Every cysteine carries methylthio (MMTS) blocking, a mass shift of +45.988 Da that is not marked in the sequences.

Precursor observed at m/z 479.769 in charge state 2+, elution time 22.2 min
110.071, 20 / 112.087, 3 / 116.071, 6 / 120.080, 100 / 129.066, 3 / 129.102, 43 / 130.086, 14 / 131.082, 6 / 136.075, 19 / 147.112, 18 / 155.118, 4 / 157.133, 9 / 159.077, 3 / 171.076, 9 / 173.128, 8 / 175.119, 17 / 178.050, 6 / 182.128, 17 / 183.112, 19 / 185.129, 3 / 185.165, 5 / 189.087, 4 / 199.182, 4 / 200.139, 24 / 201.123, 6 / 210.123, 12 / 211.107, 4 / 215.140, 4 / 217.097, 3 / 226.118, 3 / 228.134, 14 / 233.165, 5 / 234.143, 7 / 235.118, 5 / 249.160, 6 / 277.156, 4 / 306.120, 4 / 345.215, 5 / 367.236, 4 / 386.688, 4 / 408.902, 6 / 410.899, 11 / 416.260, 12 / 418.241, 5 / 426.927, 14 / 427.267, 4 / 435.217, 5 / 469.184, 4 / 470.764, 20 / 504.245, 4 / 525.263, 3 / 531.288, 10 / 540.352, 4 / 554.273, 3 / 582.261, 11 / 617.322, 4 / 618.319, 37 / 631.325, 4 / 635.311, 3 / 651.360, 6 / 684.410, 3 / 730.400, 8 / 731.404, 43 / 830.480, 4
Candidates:
- QVLSDLQR (99%)
PTMs: none; Molecular formula: C40H71N13O14; Theoretical neutral mass: 957.5243 Da; Explained intensity: 30%; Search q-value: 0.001; Protein match: LINE-1 retrotransposable element ORF2 protein (O00370); Location: 127-134
Fragment ions:
110.071, 20 <none> / 112.087, 3 <Imm-R-NH3> / 116.071, 6 <none> / 120.080, 100 <none> / 129.066, 3 <none> / 129.102, 43 <none> / 130.086, 14 <none> / 131.082, 6 <none> / 136.075, 19 <none> / 147.112, 18 <none> / 155.118, 4 <none> / 157.133, 9 <none> / 159.077, 3 <none> / 171.076, 9 <none> / 173.128, 8 <none> / 175.119, 17 <y1> / 178.050, 6 <none> / 182.128, 17 <none> / 183.112, 19 <none> / 185.129, 3 <none> / 185.165, 5 <none> / 189.087, 4 <none> / 199.182, 4 <none> / 200.139, 24 <a2> / 201.123, 6 <none> / 210.123, 12 <b2-H2O> / 211.107, 4 <b2-NH3> / 215.140, 4 <none> / 217.097, 3 <none> / 226.118, 3 <none> / 228.134, 14 <b2> / 233.165, 5 <none> / 234.143, 7 <none> / 235.118, 5 <none> / 249.160, 6 <none> / 277.156, 4 <none> / 306.120, 4 <none> / 345.215, 5 <none> / 367.236, 4 <none> / 386.688, 4 <none> / 408.902, 6 <none> / 410.899, 11 <none> / 416.260, 12 <y3> / 418.241, 5 <none> / 426.927, 14 <none> / 427.267, 4 <none> / 435.217, 5 <none> / 469.184, 4 <none> / 470.764, 20 <precursor-H2O++> / 504.245, 4 <none> / 525.263, 3 <b5-H2O> / 531.288, 10 <y4> / 540.352, 4 <none> / 554.273, 3 <none> / 582.261, 11 <none> / 617.322, 4 <none> / 618.319, 37 <y5> / 631.325, 4 <none> / 635.311, 3 <none> / 651.360, 6 <none> / 684.410, 3 <none> / 730.400, 8 <none> / 731.404, 43 <y6> / 830.480, 4 <y7>

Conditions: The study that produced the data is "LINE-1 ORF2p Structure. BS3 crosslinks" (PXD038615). Sample origin: Homo sapiens. Conditions of this sample: material: purified full-length ORF2p protein; treatment: BS3 cross-linker. The digesting enzyme was trypsin. The peptide ions were fragmented by HCD; the mass spectrometer was Orbitrap Exploris 480.